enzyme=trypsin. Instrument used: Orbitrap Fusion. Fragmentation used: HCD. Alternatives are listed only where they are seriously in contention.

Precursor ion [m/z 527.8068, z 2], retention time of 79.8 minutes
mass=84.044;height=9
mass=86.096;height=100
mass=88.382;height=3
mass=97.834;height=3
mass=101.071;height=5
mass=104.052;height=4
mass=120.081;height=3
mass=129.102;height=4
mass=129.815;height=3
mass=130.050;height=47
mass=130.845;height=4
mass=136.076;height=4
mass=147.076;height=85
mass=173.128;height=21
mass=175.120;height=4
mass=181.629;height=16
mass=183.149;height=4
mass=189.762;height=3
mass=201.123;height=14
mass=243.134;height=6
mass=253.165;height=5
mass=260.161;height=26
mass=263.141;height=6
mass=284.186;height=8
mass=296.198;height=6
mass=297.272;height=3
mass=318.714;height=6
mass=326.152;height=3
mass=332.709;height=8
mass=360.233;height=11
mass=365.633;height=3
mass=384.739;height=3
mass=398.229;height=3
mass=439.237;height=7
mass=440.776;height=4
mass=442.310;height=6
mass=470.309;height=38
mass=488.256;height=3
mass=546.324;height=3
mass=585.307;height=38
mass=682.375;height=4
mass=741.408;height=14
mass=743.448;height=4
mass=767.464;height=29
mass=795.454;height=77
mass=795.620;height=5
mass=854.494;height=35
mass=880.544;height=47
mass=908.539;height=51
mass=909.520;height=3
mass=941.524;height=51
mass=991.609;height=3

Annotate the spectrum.
147.076 -> y1 +Q | 260.161 -> y2 +L | 488.256 -> y4 +PM | 585.307 -> y5 +P | 741.408 -> y6 +R | 854.494 -> y7 +L | 941.524 -> y8 +S | 201.123 -> b2 +IS | 470.309 -> b4 +LR | 284.186 -> b5(2+) +P | 332.709 -> b6(2+) +P | 795.454 -> b7 +M | 398.229 -> b7(2+) | 908.539 -> b8 +L | 130.050 -> y1-NH3 | 243.134 -> y2-NH3 | 296.198 -> b3-H2O | 173.128 -> a2 | 442.310 -> a4 | 767.464 -> a7 | 880.544 -> a8 | 326.152 -> PPM internal | 439.237 -> PPML internal | 84.044 -> imm. Q-NH3 | 86.096 -> imm. L/I | 101.071 -> imm. Q | 104.052 -> imm. M

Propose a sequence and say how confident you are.
ISLRPPMLQ, probability 0.99

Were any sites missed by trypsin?
Count: 0.

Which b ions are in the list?
b2, b4, b5, b6, b7 and b8.

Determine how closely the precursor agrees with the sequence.
The calculated m/z is 527.8075, so the error is -1.4 ppm.

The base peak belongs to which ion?
The annotation at m/z 86.096 is imm. L/I, which stands for the immonium ion of leucine or isoleucine.